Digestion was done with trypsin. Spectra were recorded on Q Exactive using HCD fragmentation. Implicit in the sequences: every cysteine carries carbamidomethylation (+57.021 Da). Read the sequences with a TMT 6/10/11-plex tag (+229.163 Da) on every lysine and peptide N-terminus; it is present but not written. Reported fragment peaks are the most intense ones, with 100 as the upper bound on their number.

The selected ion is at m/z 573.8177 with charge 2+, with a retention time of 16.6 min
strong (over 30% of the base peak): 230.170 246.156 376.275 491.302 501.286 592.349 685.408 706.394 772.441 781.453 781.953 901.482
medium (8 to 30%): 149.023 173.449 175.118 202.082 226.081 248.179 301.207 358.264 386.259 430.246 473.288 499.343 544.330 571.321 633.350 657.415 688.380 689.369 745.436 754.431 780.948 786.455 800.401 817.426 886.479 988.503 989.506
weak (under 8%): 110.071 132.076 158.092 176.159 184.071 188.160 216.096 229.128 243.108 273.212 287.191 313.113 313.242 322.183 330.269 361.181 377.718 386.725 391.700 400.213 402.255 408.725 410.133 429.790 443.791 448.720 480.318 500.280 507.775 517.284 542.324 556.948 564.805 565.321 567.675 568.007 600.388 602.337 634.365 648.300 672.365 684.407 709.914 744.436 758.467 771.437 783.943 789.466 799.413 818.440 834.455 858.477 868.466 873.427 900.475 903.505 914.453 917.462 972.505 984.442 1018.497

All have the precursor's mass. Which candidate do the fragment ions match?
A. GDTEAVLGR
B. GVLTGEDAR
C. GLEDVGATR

The answer is GVLTGEDAR, option B. In terms of matched b and y ions, the counts are 3 for A, 10 for B and 3 for C.

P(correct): 99%
Peaks accounted for:
175.12  y(1)
246.16  y(2)
361.18  y(3)
287.19  b(1)
386.26  b(2)
499.34  b(3)
600.39  b(4)
657.42  b(5)
786.46  b(6)
901.48  b(7)
158.09  y(1)-17
229.13  y(2)-17
358.26  a(2)
230.17  whole tag
Likely also present: AEAALSNQNTDK (3+), giving y(1) 376.28, b(2) 430.25, y(2) 491.30, b(3) 501.29, y(3) 592.35, b(5) 685.41, y(4) 706.39, b(6) 772.44, y(5) 834.46, b(7) 886.48